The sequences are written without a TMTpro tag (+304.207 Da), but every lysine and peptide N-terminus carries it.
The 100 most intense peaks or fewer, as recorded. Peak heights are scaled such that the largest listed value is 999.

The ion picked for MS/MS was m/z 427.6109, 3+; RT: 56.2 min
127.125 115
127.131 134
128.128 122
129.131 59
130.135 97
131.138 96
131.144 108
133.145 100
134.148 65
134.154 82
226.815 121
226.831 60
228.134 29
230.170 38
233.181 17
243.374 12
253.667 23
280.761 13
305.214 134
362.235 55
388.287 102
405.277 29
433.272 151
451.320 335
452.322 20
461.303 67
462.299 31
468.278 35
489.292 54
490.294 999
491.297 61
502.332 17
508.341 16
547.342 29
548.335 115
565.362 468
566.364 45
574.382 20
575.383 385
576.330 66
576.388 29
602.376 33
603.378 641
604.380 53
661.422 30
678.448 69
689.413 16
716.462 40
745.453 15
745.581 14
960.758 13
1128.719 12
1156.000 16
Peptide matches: {"GAGILNK": 0.99}
Elemental formula: C45[13C]14H103N11[15N]4O15 | Monoisotopic mass: 1279.8109 Da | Mass error: -0.0 ppm | Bonds covered: 6 of 6 | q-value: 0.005 | Source protein: Serine aminopeptidase S33 domain-containing protein (Bd3128, Q6MIM6) | Protein's organism: Bdellovibrio bacteriovorus | Precursor neutral mass: 1279.811 Da | Residues whose order the peaks leave open: none
Peak assignments: reporter 127.125; reporter 127.131; reporter 128.128; reporter 129.131; reporter 130.135; reporter 131.138; reporter 131.144; reporter 133.145; reporter 134.148; reporter 134.154; internal-LN 228.134; whole tag 305.214; b(1) 362.235; a(2) 405.277; b(2) 433.272; y(1) 451.320; y(1) iso1 452.322; a(3) 462.299; b(3) 490.294; b(3) iso1 491.297; y(2)-NH3 548.335; y(2) 565.362; y(2) iso1 566.364; a(4) 575.383; a(4) iso1 576.388; b(4) 603.378; b(4) iso1 604.380; y(3)-NH3 661.422; y(3) 678.448; b(5) 716.462

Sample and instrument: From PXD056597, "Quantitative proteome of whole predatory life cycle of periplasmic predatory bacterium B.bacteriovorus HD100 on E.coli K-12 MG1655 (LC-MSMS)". The sample material stems from Bdellovibrio bacteriovorus HD100. Cleaved with trypsin. The instrument used was Orbitrap Fusion Lumos.